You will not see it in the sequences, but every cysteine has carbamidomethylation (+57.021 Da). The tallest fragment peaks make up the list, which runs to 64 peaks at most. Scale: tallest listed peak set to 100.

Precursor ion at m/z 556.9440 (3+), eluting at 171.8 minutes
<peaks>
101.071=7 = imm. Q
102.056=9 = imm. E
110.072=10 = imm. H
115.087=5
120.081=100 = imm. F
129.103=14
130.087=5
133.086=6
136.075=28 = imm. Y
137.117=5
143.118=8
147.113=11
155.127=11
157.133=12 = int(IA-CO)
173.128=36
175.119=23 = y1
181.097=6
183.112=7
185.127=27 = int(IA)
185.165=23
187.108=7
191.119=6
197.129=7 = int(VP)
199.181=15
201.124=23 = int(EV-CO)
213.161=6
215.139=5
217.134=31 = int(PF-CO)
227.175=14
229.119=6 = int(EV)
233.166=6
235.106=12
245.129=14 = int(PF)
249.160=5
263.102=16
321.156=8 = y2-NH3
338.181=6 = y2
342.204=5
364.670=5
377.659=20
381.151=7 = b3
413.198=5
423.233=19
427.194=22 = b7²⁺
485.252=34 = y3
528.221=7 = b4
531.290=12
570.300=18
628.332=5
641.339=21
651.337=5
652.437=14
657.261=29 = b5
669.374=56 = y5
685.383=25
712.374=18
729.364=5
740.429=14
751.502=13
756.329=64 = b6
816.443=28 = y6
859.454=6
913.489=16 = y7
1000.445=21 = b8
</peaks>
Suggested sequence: N(deam)QHFEVPFIAFYR
Match confidence: 75%
Other candidates: NQ(deam)HFEVPFIAFYR (20%)
Protein: Transcription elongation factor SPT6 (SUPT6H, Q7KZ85)

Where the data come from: The sample under study is from Homo sapiens. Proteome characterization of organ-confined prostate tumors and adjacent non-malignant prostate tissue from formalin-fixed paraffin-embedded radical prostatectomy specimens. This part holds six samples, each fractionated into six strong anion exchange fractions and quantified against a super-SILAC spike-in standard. Sample details: material: prostate tissue, FFPE radical prostatectomy; extract: whole cell protein extract, FASP digest; method: super-SILAC spike-in, SAX fractionation, Q Exactive. The digest was prepared with trypsin. Fragment ions were generated by HCD.